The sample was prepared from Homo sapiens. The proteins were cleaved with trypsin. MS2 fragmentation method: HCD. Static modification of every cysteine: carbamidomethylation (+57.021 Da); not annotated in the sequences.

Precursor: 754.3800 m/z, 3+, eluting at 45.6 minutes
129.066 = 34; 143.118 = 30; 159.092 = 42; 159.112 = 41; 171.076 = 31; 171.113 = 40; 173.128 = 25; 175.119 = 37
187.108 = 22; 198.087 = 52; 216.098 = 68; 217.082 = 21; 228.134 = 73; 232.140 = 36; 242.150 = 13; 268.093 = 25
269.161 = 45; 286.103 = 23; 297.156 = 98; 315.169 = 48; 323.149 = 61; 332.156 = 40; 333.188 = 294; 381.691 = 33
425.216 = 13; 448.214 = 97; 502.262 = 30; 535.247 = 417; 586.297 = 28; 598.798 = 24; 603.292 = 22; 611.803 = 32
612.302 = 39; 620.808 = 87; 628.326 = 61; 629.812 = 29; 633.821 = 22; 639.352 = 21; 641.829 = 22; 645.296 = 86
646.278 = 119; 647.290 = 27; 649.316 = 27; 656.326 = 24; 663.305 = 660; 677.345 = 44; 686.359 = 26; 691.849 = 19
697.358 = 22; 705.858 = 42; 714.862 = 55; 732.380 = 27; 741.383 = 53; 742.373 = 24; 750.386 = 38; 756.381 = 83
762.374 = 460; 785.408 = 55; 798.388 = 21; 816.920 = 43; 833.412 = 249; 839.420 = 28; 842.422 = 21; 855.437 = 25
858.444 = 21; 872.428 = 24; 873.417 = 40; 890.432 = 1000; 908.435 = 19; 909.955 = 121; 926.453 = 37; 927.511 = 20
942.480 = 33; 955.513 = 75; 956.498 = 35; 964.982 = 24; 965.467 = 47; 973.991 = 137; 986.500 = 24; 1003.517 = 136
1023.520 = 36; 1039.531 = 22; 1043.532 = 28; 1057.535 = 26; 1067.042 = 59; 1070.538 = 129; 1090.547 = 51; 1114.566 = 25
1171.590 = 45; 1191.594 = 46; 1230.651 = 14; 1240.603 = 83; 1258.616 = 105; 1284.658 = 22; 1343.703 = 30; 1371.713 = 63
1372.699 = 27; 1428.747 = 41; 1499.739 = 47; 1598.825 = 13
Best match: GASVQWRGLDTSLGAVQSDTGR
Reliability: 99%
Calculated monoisotopic mass: 2260.1196 Da
Intensity explained: 85%
From protein: Mucosal addressin cell adhesion molecule 1 (MADCAM1, Q13477)
Position in protein: 55-76
Stretches of unproven order: G1-A2
Fragment matches: y9 (890.432); y6 (663.305); y7 (762.374); y5 (535.247); y3 (333.188); y8 (833.412); y18++ (973.991); y10 (1003.517); b10 (1070.538); y17++ (909.955); y6-NH3 (646.278); b12 (1258.616); b4-H2O (297.156); y4 (448.214); b12-H2O++ (620.808); y6-H2O (645.296); b12-H2O (1240.603); b9 (955.513); internal VQ (228.134); b3 (216.098); b13 (1371.713); y6-H2O++ (323.149); y20++ (1067.042); b14++ (714.862); b7 (785.408); b15-H2O++ (741.383); b3-H2O (198.087); y11 (1090.547); b4 (315.169); y18-NH3++ (965.467); y12 (1191.594); b11 (1171.590); b13-H2O++ (677.345); y16++ (816.920); W immonium (159.092); b14-H2O++ (705.858); internal SV-CO (159.112); y6++ (332.156); internal GL (171.113); y9-NH3 (873.417); b15++ (750.386); y1 (175.119); y2 (232.140); y19++ (1023.520); b2 (129.066); y7++ (381.691); y10++ (502.262); a13 (1343.703); internal GL-CO (143.118); b12++ (629.812); b11++ (586.297); b13++ (686.359); b17-NH3++ (855.437); y10-NH3 (986.500); y9-H2O (872.428); b19++ (964.982); internal SV (187.108); b8 (842.422); internal DT (217.082); a9 (927.511); internal LGA (242.150); b16 (1598.825); b5-H2O (425.216)